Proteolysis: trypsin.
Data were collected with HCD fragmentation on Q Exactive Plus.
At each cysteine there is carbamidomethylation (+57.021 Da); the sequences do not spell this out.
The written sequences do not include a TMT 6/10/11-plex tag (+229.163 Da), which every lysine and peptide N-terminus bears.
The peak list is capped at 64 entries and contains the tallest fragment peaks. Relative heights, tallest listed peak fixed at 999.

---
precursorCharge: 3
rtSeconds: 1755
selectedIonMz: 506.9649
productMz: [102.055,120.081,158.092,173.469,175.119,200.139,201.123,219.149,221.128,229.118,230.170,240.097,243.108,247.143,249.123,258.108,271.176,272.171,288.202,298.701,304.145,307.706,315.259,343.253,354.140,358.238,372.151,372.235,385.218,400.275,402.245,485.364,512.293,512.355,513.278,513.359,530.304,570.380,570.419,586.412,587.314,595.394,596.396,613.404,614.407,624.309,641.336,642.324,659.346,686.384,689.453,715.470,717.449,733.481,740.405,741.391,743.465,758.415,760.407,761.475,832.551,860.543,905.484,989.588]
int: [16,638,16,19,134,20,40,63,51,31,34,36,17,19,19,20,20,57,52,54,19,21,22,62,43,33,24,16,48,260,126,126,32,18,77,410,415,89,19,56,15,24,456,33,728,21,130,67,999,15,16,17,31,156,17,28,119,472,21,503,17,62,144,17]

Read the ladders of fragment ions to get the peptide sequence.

Precursor m/z = 506.9649, charge = 3+, neutral mass = 1517.873 Da.

y series, C-terminal end first, starting from the mass of water plus a proton (19.018):
y1 175.119: +156.101 = R
y2 288.202: +113.083 = L/I
y3 402.245: +114.043 = N
y4 530.304: +128.059 = Q
y5 659.346: +129.042 = E
y6 758.415: +99.069 = V
y7 905.484: +147.069 = F
From: last y ion; to: whole peptide (MH+); difference: 613.40 = an unread stretch

b series, read from the N-terminus, starting from a proton (1.007):
b1 343.253: +342.246 = L/I with the terminal +229.16
b2 400.275: +57.022 = G
b3 513.359: +113.084 = L/I
b4 614.407: +101.048 = T
b5 761.475: +147.068 = F
b6 860.543: +99.068 = V
b7 989.588: +129.045 = E

Match: LGITFVEQNIR, calculated mass 1517.877 Da. Telling L from I takes more than these masses.

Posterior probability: 99%
Matched peaks:
- 659.346: y5
- 614.407: b4
- 120.081: immonium F
- 761.475: b5
- 758.415: y6
- 596.396: b4-18
- 530.304: y4
- 513.359: b3
- 400.275: b2
- 733.481: a5
- 905.484: y7
- 175.119: y1
- 641.336: y5-18
- 485.364: a3
- 402.245: y3
- 743.465: b5-18
- 513.278: y4-17
- 642.324: y5-17
- 219.149: int. FV-28
- 860.543: b6
- 343.253: b1
- 586.412: a4
- 288.202: y2
- 221.128: int. TF-28
- 385.218: y3-17
- 354.140: int. EQN-18
- 201.123: int. VE-28
- 240.097: int. EQ-18
- 230.170: tag ion
- 512.293: y4-18
- 229.118: int. VE
- 741.391: y6-17
- 372.151: int. EQN
- 315.259: a1
- 271.176: y2-17
- 258.108: int. EQ
- 247.143: int. FV
- 249.123: int. TF
- 832.551: a6
- 740.405: y6-18
- 243.108: int. QN
- 989.588: b7
- 158.092: y1-17
- 102.055: immonium E